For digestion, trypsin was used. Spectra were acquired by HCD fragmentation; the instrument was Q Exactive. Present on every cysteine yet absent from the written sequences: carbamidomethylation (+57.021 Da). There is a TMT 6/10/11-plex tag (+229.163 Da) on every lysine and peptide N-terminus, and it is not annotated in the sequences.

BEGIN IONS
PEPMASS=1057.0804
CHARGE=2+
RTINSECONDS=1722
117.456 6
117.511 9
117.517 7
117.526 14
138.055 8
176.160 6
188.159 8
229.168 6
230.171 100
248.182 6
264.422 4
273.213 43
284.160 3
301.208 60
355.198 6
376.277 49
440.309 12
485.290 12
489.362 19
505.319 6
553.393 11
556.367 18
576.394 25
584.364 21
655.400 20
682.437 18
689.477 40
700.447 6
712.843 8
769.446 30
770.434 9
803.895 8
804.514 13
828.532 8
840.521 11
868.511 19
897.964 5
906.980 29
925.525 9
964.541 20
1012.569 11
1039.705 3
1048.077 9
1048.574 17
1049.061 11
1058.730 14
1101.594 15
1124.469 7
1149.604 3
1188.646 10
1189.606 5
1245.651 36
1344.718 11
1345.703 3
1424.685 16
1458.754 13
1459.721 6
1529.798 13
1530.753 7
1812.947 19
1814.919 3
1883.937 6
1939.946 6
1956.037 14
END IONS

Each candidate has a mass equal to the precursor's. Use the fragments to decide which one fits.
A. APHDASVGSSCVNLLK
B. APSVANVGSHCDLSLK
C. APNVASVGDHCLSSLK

Answer: B (APSVANVGSHCDLSLK). b and y ions matched: 5 for A, 22 for B and 12 for C.

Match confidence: 99%
Peaks accounted for: 376.277 y1 | 489.362 y2 | 576.394 y3 | 689.477 y4 | 964.541 y6 | 1101.594 y7 | 1245.651 y9 | 1344.718 y10 | 1458.754 y11 | 1529.798 y12 | 1812.947 y15 | 906.980 y15²⁺ | 301.208 b1 | 485.290 b3 | 584.364 b4 | 655.400 b5 | 769.446 b6 | 868.511 b7 | 925.525 b8 | 1012.569 b9 | 1424.685 b12 | 712.843 b12²⁺ | 803.895 b14-H2O²⁺ | 273.213 a1 | 556.367 a4 | 840.521 a7 | 1048.077 parent-H2O²⁺ | 1048.574 parent-NH3²⁺ | 284.160 internal PSV | 355.198 internal PSVA | 230.171 tag ion